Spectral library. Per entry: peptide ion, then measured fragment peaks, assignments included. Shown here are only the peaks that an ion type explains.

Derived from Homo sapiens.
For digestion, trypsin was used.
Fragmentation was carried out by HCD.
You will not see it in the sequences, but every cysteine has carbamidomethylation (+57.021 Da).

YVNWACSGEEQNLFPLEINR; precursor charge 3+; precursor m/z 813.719
[175.119]=2 y1
[183.150]=3 int(PL-CO)
[211.144]=1 int(PL)
[235.144]=8 a2
[243.109]=2 int(QN)
[263.139]=2 b2
[301.129]=3 int(NW)
[371.216]=13 y6++
[377.182]=13 b3
[402.246]=7 y3
[444.750]=3 y7++
[470.261]=3 int(LEIN)
[531.288]=12 y4
[634.303]=2 b5
[644.377]=11 y5
[724.404]=3 y6-NH3
[741.425]=100 y6
[794.338]=3 b6
[888.495]=47 y7
[1001.580]=8 y8
[1067.417]=3 b9
[1115.617]=3 y9
[1116.623]=3 y9 iso1
How sure: almost certain, 99%

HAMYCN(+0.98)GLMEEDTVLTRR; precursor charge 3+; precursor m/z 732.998
[175.119]=27 y1
[181.109]=34 a2
[209.103]=81 b2
[322.133]=33 b3-H2O
[340.143]=7 b3
[373.237]=13 y6++
[430.753]=7 y7++
[503.211]=8 b4
[625.308]=11 y10++
[710.368]=100 y12++
[726.998]=8 parent-H2O+++
[745.469]=12 y6
[778.267]=11 b6
[839.378]=11 y14-NH3++
[847.901]=13 y14++
[929.428]=31 y15++
[972.512]=12 y8-NH3
[994.945]=72 y16++
[1030.479]=48 y17++
[1232.605]=10 y10-NH3
[1249.625]=9 y10
How sure: almost certain, 99%

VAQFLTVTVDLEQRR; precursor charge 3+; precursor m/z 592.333
[143.118]=22 a2
[171.113]=20 b2
[173.128]=11 int(TV-CO)
[175.119]=12 y1
[200.102]=11 int(AQ)
[201.123]=9 int(TV)
[215.138]=4 int(LT)
[261.159]=3 int(FL)
[299.171]=13 b3
[347.171]=8 int(AQF)
[351.206]=27 y5++
[459.277]=9 y3
[508.775]=18 y8++
[558.314]=28 y9++
[571.297]=4 y4-NH3
[608.836]=55 y10++
[665.378]=70 y11++
[684.374]=3 y5-NH3
[701.404]=22 y5
[729.910]=3 y12-H2O++
[738.912]=100 y12++
[793.937]=10 y13-H2O++
[794.432]=37 y13-NH3++
[799.408]=7 y6-NH3
[802.940]=54 y13++
[816.433]=4 y6
[838.459]=52 y14++
[898.474]=3 y7-NH3
[999.515]=16 y8-NH3
[1016.545]=3 y8
[1098.581]=4 y9-NH3
[1199.629]=4 y10-NH3
[1216.665]=4 y10
How sure: almost certain, 99%

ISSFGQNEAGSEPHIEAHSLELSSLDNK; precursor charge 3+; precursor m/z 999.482
[261.156]=70 y2
[270.145]=63 b3-H2O
[288.156]=13 b3
[333.156]=12 int(FGQ)
[376.183]=33 y3
[417.213]=18 b4-H2O
[489.268]=13 y4
[576.306]=29 y5
[620.306]=15 b6
[663.339]=44 y6
[717.320]=12 b7-NH3
[776.417]=37 y7
[863.385]=11 b8
[886.452]=12 y16-H2O++
[886.949]=14 y16-NH3++
[895.458]=83 y16++
[905.460]=33 y8
[950.976]=12 y17-H2O++
[993.817]=16 parent-NH3+++
[1003.497]=25 y18++
[1018.540]=26 y9
[1023.499]=12 y19-NH3++
[1032.008]=91 y19++
[1067.527]=100 y20++
[1105.579]=53 y10
[1132.047]=42 y21++
[1180.061]=13 y22-H2O++
[1189.077]=60 y22++
[1242.635]=43 y11
[1253.089]=11 y23++
[1272.596]=11 y24-H2O++
[1281.615]=52 y24++
[1295.650]=11 y12-H2O
[1313.665]=38 y12
[1355.137]=14 y25++
[1442.698]=68 y13
[1555.802]=23 y14
[1789.888]=39 y16
How sure: almost certain, 99%